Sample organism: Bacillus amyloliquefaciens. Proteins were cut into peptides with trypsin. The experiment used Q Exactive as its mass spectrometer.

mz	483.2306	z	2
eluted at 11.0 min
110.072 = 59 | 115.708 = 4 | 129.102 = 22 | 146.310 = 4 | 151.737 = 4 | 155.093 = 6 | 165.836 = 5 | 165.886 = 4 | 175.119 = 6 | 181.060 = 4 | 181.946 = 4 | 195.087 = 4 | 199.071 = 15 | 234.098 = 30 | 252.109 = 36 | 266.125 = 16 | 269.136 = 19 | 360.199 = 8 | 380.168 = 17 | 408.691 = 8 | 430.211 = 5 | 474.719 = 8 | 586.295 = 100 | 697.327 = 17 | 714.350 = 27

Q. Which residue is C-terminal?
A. Arginine [R].

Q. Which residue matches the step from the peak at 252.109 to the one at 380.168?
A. Measured gap 128.059 versus residue mass 128.059: a match to glutamine (Q).

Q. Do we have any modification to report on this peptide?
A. Negative.

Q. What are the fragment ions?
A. 175.119 = y1 +R; 360.199 = y3 +QG; 586.295 = y5 +PE; 714.350 = y6 +Q; 252.109 = b3 +GGH; 380.168 = b4 +Q; 697.327 = y6-NH3; 234.098 = b3-H2O; 474.719 = prec-NH3²⁺; 195.087 = int GH; 266.125 = int HQ; 110.072 = imm H

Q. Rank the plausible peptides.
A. GGHQPEQGR (0.99)

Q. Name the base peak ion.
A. You are looking at y5 at m/z 586.295, which corresponds to the last 5 residues (PEQGR), charge 1+.

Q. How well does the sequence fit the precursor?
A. The theoretical m/z is 483.2310, which gives an error of -0.9 ppm.